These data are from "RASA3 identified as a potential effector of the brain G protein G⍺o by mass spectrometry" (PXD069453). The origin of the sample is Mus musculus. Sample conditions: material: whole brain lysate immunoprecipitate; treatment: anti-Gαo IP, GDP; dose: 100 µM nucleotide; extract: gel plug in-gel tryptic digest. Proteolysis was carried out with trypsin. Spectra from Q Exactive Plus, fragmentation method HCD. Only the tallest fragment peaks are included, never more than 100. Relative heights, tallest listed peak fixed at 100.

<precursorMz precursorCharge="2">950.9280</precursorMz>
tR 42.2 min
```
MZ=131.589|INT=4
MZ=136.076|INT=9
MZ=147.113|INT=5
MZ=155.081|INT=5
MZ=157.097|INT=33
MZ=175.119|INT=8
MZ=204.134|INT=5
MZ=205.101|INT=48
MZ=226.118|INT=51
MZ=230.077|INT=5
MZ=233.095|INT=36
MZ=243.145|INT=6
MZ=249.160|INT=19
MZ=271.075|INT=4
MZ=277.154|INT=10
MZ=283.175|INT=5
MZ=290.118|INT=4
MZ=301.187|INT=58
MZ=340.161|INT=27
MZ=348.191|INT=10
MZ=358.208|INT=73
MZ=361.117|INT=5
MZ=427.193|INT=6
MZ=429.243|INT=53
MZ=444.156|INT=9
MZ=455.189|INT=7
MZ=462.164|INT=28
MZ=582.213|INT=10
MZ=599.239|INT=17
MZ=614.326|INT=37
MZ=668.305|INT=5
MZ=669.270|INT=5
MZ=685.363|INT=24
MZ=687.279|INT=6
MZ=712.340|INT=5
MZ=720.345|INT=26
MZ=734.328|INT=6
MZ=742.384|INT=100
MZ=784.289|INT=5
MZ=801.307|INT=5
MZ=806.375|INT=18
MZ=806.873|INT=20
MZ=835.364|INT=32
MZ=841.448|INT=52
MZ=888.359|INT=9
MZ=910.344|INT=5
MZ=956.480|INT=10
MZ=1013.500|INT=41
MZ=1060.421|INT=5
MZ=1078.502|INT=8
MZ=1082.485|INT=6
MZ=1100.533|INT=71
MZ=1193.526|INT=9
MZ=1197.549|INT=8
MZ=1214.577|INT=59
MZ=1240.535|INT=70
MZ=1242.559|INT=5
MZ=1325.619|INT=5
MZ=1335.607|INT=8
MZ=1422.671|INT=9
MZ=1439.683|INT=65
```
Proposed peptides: {"TMGGDPQNSGDVGAGQAGPGK": "99%"}
Molecular formula: C75H121N25O31S; Precursor error: +1.8 ppm; Explained intensity: 81%; Bonds covered: 16 of 20; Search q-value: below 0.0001; Protein's organism: Mus musculus; Precursor neutral mass: 1899.841 Da; Residues whose order the peaks leave open: T1-M2, G4-D5, P6-Q7, G15-Q16
Fragment matches:
147.11,y1
155.08,int(GP)
157.10,int(VG)
204.13,y2
205.10,a2
226.12,int(PQ)
230.08,int(GGD)
233.10,b2
283.18,y3-H2O
290.12,b3
301.19,y3
340.16,int(PQN)
358.21,y4
361.12,int(MGGD)
427.19,int(PQNS)
429.24,y5
444.16,b5-H2O
455.19,int(DPQN)
462.16,b5
599.24,int(PQNSGD)
614.33,y7
669.27,b7-H2O
685.36,y8
687.28,b7
720.35,y16^2
742.38,y9
784.29,b8-NH3
806.38,y18^2
806.87,y18^2 13C
841.45,y10
888.36,b9
956.48,y11
1013.50,y12
1100.53,y13
1197.55,y14-NH3
1214.58,y14
1325.62,y15-NH3
1422.67,y16-NH3
1439.68,y16